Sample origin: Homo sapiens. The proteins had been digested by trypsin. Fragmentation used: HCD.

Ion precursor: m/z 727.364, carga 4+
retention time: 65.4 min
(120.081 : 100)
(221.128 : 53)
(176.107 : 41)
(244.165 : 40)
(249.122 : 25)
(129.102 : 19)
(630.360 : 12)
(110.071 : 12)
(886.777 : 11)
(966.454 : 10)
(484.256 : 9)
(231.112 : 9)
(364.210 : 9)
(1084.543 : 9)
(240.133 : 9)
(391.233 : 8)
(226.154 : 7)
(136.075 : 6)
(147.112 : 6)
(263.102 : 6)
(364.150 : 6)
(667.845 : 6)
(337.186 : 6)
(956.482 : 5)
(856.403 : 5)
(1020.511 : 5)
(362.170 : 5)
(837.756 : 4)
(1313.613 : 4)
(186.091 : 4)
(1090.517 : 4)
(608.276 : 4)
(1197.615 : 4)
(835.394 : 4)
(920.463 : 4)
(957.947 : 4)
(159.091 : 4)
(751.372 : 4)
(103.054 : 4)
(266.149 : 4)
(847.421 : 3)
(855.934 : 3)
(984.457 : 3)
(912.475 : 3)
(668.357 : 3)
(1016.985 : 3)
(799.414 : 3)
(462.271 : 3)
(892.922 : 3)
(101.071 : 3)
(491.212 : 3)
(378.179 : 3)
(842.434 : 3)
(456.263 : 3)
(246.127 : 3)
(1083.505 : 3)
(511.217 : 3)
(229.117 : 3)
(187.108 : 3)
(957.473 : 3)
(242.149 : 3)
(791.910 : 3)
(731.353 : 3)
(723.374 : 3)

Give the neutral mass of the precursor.
Evaluating 4 × (m/z − 1.00728) gives 2905.427 Da.

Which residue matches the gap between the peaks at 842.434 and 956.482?
Subtraction gives 114.048, which matches the residue mass of asparagine (N) (114.043).

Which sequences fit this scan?
  FTFDVEKSEIQTFHLQNDPPAAFPK - 99%

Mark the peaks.
F immonium = 120.081, a2 = 221.128, y2 = 244.165, b2 = 249.122, y1-H2O = 129.102, y6 = 630.360, H immonium = 110.071, y23(3+) = 886.777, internal-PPAAF = 484.256, b2-H2O = 231.112, y7(2+) = 364.210, y10 = 1084.543, internal-PAA = 240.133, y3 = 391.233, y2-H2O = 226.154, y1 = 147.112, internal-FD = 263.102, internal-TFD = 364.150, y12(2+) = 667.845, internal-PPAA = 337.186, y9 = 956.482, y18(2+) = 1020.511, internal-FDV = 362.170, y22(3+) = 837.756, b18(2+) = 1090.517, y11 = 1197.615, y24(3+) = 920.463, internal-PPA = 266.149, y15-NH3(2+) = 847.421, y15(2+) = 855.934, y16(2+) = 912.475, y21(3+) = 799.414, y4 = 462.271, Q immonium = 101.071, internal-FDVE = 491.212, b3-H2O = 378.179, y8 = 842.434, b9 = 1083.505, b4 = 511.217, internal-VE = 229.117, internal-IQ = 242.149, y14(2+) = 791.910, y19(3+) = 723.374

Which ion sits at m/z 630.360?
The m/z 630.360 peak is y6, meaning the last 6 residues (PAAFPK), charge 1+.

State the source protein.
Sperm-associated antigen 4 protein (SPAG4, Q9NPE6), residues 374 to 398.

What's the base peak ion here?
The m/z 120.081 peak is F immonium, meaning the immonium ion of phenylalanine.